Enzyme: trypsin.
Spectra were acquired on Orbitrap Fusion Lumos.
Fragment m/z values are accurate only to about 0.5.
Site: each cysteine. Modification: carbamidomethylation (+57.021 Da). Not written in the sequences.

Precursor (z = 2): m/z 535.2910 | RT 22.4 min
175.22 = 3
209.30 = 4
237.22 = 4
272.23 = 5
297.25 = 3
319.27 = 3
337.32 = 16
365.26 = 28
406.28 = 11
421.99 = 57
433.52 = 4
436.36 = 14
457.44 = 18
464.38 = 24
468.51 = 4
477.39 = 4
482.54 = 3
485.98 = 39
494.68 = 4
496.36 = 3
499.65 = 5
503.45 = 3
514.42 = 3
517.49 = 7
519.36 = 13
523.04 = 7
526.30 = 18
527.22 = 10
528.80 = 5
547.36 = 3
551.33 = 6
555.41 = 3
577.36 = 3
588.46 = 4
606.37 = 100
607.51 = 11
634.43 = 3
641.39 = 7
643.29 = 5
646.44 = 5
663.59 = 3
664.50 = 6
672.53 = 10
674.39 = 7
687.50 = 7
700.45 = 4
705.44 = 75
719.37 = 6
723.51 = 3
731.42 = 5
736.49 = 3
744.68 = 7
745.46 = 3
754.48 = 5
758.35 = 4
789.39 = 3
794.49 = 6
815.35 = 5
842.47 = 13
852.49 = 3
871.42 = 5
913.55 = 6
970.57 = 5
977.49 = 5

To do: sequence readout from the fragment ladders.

Neutral precursor mass: 1068.567 Da, from m/z 535.2910 at charge 2+.

y ions in order from the C-terminus, measured from water plus a proton (19.018):
y1 175.22: +156.20 = R
y3 319.27: +144.05 = possibly G + S (order not shown)
y4 406.28: +87.01 = S
y5 519.36: +113.08 = L/I
y6 606.37: +87.01 = S
y7 705.44: +99.07 = V
y8 842.47: +137.03 = H
y9 913.55: +71.08 = A
y10 970.57: +57.02 = G
Gap from the last y ion to MH+: 99.00 = V

Take a proton (1.007) as the start and read the b series from the N-terminus:
b? 365.26: +364.25 = a gap of unknown composition
b? 464.38: +99.12 = V
b? 551.33: +86.95 = S
b? 664.50: +113.17 = L/I

So far the sequence reads VGAHVSLS<144.05>R, with masses in place of the unread parts. L stands for leucine or isoleucine, which have the same mass.

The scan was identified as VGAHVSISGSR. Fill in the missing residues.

GS accounts for the 144.05 gap (calc. 144.053).
Its calculated mass is 1068.568 Da, and the precursor gives 1068.567.

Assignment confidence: 0.99
Annotated peaks: 175.22 = y1, 319.27 = y3, 337.32 = a4, 365.26 = b4, 406.28 = y4, 421.99 = y8^2, 436.36 = a5, 457.44 = y9^2, 464.38 = b5, 485.98 = y10^2, 519.36 = y5, 526.30 = parent-H2O^2, 551.33 = b6, 588.46 = y6-H2O, 606.37 = y6, 607.51 = y6 iso1, 646.44 = b7-H2O, 664.50 = b7, 687.50 = y7-H2O, 705.44 = y7, 723.51 = a8, 842.47 = y8, 913.55 = y9, 970.57 = y10